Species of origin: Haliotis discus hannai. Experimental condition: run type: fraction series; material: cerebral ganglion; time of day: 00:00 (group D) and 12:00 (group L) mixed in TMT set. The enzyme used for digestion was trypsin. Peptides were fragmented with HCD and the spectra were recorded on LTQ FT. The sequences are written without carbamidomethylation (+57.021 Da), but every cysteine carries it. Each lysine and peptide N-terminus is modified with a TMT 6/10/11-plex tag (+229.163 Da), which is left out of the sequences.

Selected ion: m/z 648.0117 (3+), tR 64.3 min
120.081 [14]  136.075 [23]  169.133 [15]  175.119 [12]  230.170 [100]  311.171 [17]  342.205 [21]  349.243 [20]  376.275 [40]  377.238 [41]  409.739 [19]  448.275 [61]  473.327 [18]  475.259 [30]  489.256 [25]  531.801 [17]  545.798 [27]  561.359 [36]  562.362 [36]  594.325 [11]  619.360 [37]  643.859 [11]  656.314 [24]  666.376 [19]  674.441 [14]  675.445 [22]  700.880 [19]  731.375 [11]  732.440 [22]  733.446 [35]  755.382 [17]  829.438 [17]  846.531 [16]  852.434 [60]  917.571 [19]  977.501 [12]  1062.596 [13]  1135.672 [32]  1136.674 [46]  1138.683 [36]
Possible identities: {"ARPEYMLPVNFYGR": 0.99}
Chemical formula: C87[13C]4H137N22[15N]O22S
Cleavages seen: 7 of 13
Precursor neutral mass: 1941.013 Da
Residues whose order the peaks leave open: A1-E4, Y5-M6, F11-G13
Assignments: 120.081 (imm F); 136.075 (imm Y); 175.119 (y(1)); 230.170 (cleaved tag); 311.171 (PVN internal); 342.205 (b(4)++); 489.256 (b(6)++); 545.798 (b(7)++); 594.325 (b(8)++); 643.859 (b(9)++); 656.314 (y(5)); 666.376 (b(4)-NH3); 700.880 (b(10)++); 755.382 (y(6)); 829.438 (b(5)-NH3); 852.434 (y(7)); 977.501 (b(6))